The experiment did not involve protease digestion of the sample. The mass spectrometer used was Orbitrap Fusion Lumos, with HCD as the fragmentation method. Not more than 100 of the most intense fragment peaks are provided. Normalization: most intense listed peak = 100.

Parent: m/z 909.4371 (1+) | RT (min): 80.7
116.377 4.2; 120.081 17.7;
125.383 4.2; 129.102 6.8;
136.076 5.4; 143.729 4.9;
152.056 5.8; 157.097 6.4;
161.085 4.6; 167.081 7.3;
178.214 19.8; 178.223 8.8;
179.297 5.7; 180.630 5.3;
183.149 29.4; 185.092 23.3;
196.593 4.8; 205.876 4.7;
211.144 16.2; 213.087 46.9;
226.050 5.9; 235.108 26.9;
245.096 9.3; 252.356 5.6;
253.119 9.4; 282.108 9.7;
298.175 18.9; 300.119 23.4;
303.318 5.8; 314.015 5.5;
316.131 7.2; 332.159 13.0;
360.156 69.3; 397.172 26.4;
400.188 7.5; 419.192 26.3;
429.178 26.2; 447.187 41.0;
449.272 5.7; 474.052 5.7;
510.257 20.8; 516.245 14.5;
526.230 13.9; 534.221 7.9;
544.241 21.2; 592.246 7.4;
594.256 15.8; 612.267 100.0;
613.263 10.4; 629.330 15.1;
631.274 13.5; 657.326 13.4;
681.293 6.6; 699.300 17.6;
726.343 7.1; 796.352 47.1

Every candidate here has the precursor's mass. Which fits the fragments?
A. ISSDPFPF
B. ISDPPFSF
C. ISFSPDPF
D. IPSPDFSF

Option: D; peptide: IPSPDFSF.

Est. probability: 0.99
Peak labels:
120.08 imm. F
183.15 a2
211.14 b2
235.11 y2-H2O
253.12 y2
282.11 internal SPD-H2O
298.18 b3
300.12 internal SPD
360.16 internal PDF
397.17 internal PSPD
400.19 y3
447.19 internal SPDF
510.26 b5
544.24 internal PSPDF
594.26 y5-H2O
612.27 y5
629.33 a6
631.27 internal PSPDFS
657.33 b6
681.29 y6-H2O
699.30 y6
726.34 b7-H2O
796.35 y7